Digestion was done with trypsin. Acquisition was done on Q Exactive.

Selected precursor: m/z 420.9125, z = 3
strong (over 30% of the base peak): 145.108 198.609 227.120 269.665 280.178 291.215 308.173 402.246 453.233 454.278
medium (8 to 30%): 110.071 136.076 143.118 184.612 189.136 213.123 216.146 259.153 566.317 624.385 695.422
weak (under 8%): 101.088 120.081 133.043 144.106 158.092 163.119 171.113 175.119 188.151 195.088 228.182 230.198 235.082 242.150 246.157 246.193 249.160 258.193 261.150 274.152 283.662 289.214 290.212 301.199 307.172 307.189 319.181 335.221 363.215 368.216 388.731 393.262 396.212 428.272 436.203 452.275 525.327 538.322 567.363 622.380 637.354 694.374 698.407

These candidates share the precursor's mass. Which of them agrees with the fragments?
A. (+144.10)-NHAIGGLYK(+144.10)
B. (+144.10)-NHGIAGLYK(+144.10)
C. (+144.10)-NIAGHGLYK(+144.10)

Result: B, (+144.10)-NHGIAGLYK(+144.10). The matched b and y ions number 10 for A, 15 for B and 8 for C.

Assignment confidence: very strong, 99%
Assignments:
- 291.22: y1
- 145.11: intact tag
- 308.17: internal HGI
- 454.28: y2
- 198.61: b2++
- 453.23: b3
- 227.12: b3++
- 136.08: Imm-Y
- 143.12: internal GI-CO
- 110.07: Imm-H
- 624.39: y4
- 259.15: b1
- 695.42: y5
- 566.32: b4
- 396.21: b2
- 567.36: y3
- 538.32: a4
- 694.37: b6
- 283.66: b4++
- 368.22: a2
- 637.35: b5
- 436.20: b3-NH3
- 319.18: b5++
- 242.15: internal GIA
- 171.11: internal GI
- 195.09: internal HG